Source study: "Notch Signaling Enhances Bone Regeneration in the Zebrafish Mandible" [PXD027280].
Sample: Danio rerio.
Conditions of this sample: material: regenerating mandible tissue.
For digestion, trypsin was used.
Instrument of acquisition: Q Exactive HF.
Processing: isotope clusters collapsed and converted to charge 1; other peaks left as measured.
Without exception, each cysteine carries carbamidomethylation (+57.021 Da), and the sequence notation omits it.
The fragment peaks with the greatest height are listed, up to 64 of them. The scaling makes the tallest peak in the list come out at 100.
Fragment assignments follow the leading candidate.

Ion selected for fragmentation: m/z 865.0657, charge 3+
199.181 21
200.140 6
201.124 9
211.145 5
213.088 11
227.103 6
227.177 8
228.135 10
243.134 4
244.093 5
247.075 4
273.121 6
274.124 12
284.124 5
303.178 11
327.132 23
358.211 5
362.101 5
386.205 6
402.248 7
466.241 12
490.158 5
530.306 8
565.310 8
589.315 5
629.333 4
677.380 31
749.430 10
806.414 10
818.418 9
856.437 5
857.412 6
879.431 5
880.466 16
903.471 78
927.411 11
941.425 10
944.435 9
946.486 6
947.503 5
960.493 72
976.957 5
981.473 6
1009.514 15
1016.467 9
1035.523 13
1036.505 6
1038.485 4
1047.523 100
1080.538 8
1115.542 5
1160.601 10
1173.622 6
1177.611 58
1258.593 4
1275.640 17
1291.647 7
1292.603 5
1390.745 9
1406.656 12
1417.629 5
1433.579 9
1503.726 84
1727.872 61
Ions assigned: 200.14 [internal NL-CO], 201.12 [internal IS], 227.10 [internal PE], 228.14 [internal NL], 243.13 [internal LE], 244.09 [internal GAD], 247.08 [internal DM], 273.12 [b3], 284.12 [internal GPE], 303.18 [y2], 358.21 [a4], 362.10 [internal DMD], 386.21 [b4], 402.25 [y3], 530.31 [y4], 677.38 [y5], 806.41 [y6], 903.47 [y7], 927.41 [b9-NH3], 944.44 [b9], 960.49 [y8], 1047.52 [y9], 1160.60 [y10], 1275.64 [y11], 1433.58 [b14]
Putative peptide: GTNLEDSNLGADMDISGPEFQVQR
Match confidence: high
Other possibilities: -
Elemental formula: C107H169N31O42S
Calculated monoisotopic mass: 2592.1762 Da
Precursor mass error: -0.4 ppm
Taxon: Danio rerio
Neutral mass: 2592.175 Da